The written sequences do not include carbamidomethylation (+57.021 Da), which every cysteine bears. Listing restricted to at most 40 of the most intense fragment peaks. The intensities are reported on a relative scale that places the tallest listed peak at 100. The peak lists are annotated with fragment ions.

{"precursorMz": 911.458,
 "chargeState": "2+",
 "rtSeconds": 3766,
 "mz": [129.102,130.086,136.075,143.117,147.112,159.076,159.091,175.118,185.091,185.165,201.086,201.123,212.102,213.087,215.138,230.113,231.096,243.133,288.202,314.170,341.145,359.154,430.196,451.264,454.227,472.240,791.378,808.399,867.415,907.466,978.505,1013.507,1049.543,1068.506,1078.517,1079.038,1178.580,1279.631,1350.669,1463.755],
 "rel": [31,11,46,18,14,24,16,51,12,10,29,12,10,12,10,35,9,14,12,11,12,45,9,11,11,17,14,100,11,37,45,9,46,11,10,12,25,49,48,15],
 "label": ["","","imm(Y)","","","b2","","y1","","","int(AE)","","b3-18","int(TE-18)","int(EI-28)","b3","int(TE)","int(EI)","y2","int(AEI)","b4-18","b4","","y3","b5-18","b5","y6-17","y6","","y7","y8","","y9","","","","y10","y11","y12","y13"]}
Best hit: SAAEIATEAAVPMEYLR
Confidence: 99%
Calculated monoisotopic mass: 1820.8978 Da | Explained intensity: 80% | Bonds covered: 13 of 16 | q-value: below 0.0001 | Protein's organism: Phaeodactylum tricornutum | Observed mass: 1820.901 Da | Residues whose order the peaks leave open: S1-A2, P12-E14

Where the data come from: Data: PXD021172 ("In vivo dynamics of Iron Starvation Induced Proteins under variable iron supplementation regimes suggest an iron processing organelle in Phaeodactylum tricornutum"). The sample is from Phaeodactylum tricornutum. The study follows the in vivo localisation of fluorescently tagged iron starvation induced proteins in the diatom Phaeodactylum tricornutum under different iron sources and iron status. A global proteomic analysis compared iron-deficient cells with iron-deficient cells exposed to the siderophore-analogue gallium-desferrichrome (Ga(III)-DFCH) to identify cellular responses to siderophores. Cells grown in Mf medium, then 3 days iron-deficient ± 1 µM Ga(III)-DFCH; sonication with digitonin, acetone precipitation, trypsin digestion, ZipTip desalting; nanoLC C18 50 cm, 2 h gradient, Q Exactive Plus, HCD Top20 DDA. Sample conditions: material: cells. The digesting enzyme was trypsin. Note that the instrument was Q Exactive Plus.